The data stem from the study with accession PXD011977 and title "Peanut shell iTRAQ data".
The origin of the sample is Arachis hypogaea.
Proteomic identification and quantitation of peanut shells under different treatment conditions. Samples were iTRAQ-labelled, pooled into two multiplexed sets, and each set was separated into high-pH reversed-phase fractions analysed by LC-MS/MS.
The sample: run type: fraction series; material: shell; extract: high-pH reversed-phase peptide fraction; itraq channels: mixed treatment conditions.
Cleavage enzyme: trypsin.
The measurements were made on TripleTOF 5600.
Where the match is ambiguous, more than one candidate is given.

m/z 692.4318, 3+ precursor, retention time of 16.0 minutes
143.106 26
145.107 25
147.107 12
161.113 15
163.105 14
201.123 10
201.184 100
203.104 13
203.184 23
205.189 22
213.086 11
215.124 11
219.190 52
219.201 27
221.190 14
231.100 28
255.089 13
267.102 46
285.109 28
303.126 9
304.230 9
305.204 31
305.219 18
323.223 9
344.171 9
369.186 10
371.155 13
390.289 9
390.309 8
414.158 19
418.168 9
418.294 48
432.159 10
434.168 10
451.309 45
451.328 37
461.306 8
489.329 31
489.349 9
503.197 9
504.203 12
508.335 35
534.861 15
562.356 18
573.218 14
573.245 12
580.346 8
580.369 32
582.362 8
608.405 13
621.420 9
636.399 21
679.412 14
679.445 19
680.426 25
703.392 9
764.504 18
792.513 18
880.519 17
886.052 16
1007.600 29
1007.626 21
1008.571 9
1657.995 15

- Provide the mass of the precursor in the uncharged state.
  2074.274 Da, obtained as 3 × (m/z − 1.00728).

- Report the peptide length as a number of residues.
  Length: 11 residues.

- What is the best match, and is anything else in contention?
  1) [+304.2054]-IAFK[+304.2054]PTSTIGK[+304.2054] | 0.99

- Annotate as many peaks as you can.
  418.294: b1+, 451.309: y1+, 489.329: b2+, 508.335: y2+, 534.861: b4++, 608.405: a3+, 621.420: y3+, 636.399: b3+, 1007.600: y7+, 1657.995: y10+

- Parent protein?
  Chorismate synthase (Ahy_A09g041490, A0A445BCY7), residues 449 to 459 (other genes whose proteins hold it: 1).

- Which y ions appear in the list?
  y1, y2, y3, y7 and y10.